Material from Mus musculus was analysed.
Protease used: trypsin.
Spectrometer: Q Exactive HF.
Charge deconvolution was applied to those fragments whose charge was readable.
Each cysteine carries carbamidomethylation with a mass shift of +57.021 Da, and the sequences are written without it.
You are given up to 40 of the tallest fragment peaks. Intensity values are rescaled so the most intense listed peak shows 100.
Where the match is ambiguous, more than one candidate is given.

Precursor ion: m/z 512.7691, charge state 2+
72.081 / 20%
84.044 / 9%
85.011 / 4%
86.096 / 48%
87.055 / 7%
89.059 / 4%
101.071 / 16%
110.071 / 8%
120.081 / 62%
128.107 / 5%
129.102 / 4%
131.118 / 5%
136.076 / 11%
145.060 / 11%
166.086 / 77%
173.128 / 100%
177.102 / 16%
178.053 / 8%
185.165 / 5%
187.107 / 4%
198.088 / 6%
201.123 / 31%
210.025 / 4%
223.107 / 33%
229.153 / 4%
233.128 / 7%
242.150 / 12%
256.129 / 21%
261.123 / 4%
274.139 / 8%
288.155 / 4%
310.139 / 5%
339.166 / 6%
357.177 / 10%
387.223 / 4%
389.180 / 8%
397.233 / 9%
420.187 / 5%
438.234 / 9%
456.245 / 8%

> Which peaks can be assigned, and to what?
imm(V) (72.08), imm(Q-NH3) (84.04), imm(L/I) (86.10), imm(Q) (101.07), imm(F) (120.08), int. SG (145.06), y1 (166.09), a2 (173.13), int. VS (187.11), b2 (201.12), y2 (223.11), int. LQ (242.15), int. VSS-H2O (256.13), int. VSS (274.14), b3 (288.16), y3 (310.14), b4-H2O (357.18), int. SSVL (387.22), y4-H2O (420.19), b5-H2O (456.25)

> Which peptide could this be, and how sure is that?
TVSSVLQSGF (high)

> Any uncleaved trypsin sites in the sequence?
Missed cleavages: none.

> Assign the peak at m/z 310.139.
m/z 310.139 is labelled y3, which refers to the last 3 residues (SGF), charge 1+.

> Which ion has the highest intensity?
At m/z 173.128 the ion is a2, which denotes the first 2 residues (TV), charge 1+, minus CO.